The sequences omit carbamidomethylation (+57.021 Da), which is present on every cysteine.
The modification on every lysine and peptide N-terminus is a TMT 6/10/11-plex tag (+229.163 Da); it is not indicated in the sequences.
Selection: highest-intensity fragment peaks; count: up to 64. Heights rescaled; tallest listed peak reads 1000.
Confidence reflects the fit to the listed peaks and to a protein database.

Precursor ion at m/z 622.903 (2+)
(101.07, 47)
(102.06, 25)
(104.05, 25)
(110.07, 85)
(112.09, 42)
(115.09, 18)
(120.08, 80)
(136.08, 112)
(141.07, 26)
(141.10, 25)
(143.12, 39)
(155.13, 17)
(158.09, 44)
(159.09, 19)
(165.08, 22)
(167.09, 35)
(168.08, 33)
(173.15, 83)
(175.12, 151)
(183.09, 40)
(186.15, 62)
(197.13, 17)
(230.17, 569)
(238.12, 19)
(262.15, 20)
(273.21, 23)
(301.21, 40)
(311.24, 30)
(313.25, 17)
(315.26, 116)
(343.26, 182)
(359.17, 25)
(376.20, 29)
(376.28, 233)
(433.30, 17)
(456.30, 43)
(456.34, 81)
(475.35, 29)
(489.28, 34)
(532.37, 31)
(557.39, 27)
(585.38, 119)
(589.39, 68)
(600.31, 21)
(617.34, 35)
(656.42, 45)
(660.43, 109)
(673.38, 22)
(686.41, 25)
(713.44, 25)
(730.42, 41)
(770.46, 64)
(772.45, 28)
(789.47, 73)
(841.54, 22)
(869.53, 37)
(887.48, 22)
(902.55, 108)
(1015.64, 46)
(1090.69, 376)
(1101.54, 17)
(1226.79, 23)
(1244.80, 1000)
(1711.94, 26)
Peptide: LLEAGGVK
Posterior probability: 99%
Other contenders: nothing close
Mods: only the fixed ones
Molecular formula: C51[13C]8H103N11[15N]2O15
Calculated mass: 1243.7906 Da
Explained intensity: 60%
Bond coverage: 7 of 7
Source protein: GntR family transcriptional regulator (H16_B0054, Q0K564)
Position in protein: 170-177
Protein's organism: Cupriavidus necator
Measured neutral mass: 1243.791 Da
Stretches of unproven order: none
Fragment assignments:
(101.07, 47) = n/a
(102.06, 25) = immonium E
(104.05, 25) = n/a
(110.07, 85) = n/a
(112.09, 42) = n/a
(115.09, 18) = n/a
(120.08, 80) = n/a
(136.08, 112) = n/a
(141.07, 26) = n/a
(141.10, 25) = n/a
(143.12, 39) = n/a
(155.13, 17) = n/a
(158.09, 44) = n/a
(159.09, 19) = n/a
(165.08, 22) = n/a
(167.09, 35) = n/a
(168.08, 33) = n/a
(173.15, 83) = n/a
(175.12, 151) = n/a
(183.09, 40) = n/a
(186.15, 62) = n/a
(197.13, 17) = n/a
(230.17, 569) = tag ion
(238.12, 19) = n/a
(262.15, 20) = n/a
(273.21, 23) = n/a
(301.21, 40) = n/a
(311.24, 30) = n/a
(313.25, 17) = n/a
(315.26, 116) = a1
(343.26, 182) = b1
(359.17, 25) = n/a
(376.20, 29) = n/a
(376.28, 233) = y1
(433.30, 17) = n/a
(456.30, 43) = n/a
(456.34, 81) = b2
(475.35, 29) = y2
(489.28, 34) = n/a
(532.37, 31) = y3
(557.39, 27) = a3
(585.38, 119) = b3
(589.39, 68) = y4
(600.31, 21) = n/a
(617.34, 35) = n/a
(656.42, 45) = b4
(660.43, 109) = y5
(673.38, 22) = n/a
(686.41, 25) = n/a
(713.44, 25) = b5
(730.42, 41) = n/a
(770.46, 64) = b6
(772.45, 28) = y6-NH3
(789.47, 73) = y6
(841.54, 22) = a7
(869.53, 37) = b7
(887.48, 22) = n/a
(902.55, 108) = y7
(1015.64, 46) = n/a
(1090.69, 376) = n/a
(1101.54, 17) = n/a
(1226.79, 23) = n/a
(1244.80, 1000) = precursor
(1711.94, 26) = n/a

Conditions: The sample was obtained from Cupriavidus necator H16. Sample details: strain: H16; material: cells. Digestion of the proteins employed trypsin. Instrument of acquisition: Q Exactive. Charge deconvolution was applied to those fragments whose charge was readable.